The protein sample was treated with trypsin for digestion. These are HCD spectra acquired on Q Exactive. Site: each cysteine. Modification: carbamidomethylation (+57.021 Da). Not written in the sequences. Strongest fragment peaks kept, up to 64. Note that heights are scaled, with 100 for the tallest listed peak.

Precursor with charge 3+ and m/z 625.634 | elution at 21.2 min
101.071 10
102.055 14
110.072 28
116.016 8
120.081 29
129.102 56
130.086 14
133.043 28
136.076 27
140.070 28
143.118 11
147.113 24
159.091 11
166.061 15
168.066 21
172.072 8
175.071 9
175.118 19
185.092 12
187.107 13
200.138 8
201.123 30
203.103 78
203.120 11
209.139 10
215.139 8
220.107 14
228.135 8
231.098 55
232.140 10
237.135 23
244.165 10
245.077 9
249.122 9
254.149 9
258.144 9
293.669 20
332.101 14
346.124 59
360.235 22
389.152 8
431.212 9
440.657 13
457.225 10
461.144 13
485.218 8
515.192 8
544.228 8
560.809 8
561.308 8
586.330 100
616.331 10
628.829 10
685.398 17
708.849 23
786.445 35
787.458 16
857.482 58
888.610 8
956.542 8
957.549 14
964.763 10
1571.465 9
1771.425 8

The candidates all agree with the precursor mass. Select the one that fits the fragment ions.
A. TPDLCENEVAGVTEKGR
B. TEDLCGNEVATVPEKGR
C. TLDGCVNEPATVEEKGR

B, peptide TEDLCGNEVATVPEKGR. Ion types: b and y; matched: 3 for A, 13 for B and 4 for C.

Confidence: 99%
Peak assignments:
m/z 586.330: y5
m/z 203.103: a2
m/z 346.124: b3
m/z 857.482: y8
m/z 231.098: b2
m/z 786.445: y7
m/z 201.123: internal TV
m/z 133.043: imm(C(cam))
m/z 708.849: y13++
m/z 360.235: y3
m/z 293.669: y5++
m/z 175.118: y1
m/z 685.398: y6
m/z 332.101: internal CGN
m/z 102.055: imm(E)
m/z 461.144: internal CGNE
m/z 628.829: y12++
m/z 232.140: y2
m/z 258.144: internal EK
m/z 245.077: internal ED
m/z 956.542: y9
m/z 172.072: internal GN